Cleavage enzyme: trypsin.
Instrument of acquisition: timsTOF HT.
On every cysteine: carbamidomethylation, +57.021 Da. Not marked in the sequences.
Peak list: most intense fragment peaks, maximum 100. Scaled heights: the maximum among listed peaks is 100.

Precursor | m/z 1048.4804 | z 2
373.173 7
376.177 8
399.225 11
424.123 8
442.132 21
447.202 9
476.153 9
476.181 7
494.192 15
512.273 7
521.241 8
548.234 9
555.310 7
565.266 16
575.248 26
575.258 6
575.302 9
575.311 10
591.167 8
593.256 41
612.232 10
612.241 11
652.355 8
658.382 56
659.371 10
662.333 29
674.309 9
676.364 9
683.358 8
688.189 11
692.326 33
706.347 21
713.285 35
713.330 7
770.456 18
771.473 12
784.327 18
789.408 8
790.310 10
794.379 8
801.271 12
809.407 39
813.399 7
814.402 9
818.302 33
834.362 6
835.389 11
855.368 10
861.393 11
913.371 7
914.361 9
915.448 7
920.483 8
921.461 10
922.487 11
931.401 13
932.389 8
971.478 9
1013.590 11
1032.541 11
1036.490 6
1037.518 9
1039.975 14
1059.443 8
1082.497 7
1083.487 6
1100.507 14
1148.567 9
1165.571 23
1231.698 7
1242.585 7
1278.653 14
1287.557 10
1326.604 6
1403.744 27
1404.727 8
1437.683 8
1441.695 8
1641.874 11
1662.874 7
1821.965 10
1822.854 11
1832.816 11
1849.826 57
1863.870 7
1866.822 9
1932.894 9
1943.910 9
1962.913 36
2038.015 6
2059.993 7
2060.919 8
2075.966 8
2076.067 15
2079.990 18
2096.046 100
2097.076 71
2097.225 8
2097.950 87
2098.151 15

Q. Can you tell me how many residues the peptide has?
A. It contains 18 residues.

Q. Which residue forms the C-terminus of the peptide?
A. D = aspartate.

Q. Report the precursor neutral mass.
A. (m/z − 1.00728) × 2 = 2094.946 Da.

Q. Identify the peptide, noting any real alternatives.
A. ACEDDNLIQDLFSKAELD, 0.99

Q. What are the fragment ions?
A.
376.177 → y3
447.202 → y4
575.302 → y5
662.333 → y6
809.407 → y7
922.487 → y8
1037.518 → y9
1165.571 → y10
1278.653 → y11
476.153 → b4
591.167 → b5
818.302 → b7
931.401 → b8
1059.443 → b9
1287.557 → b11
1849.826 → b16
1962.913 → b17
1148.567 → y10-NH3
688.189 → b6-NH3
801.271 → b7-NH3
913.371 → b8-H2O
914.361 → b8-NH3
1832.816 → b16-NH3
790.310 → a7
1039.975 → p-NH3^2

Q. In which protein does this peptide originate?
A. Immunity protein 51 (D1631_14970, A0A3M7L7Z2), residues 99 to 116.

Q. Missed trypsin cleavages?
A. 1 (after K14).

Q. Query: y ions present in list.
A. y3, y4, y5, y6, y7, y8, y9, y10 and y11.

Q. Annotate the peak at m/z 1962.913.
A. At m/z 1962.913 the ion is b17, which denotes the first 17 residues (ACEDDNLIQDLFSKAEL), charge 1+.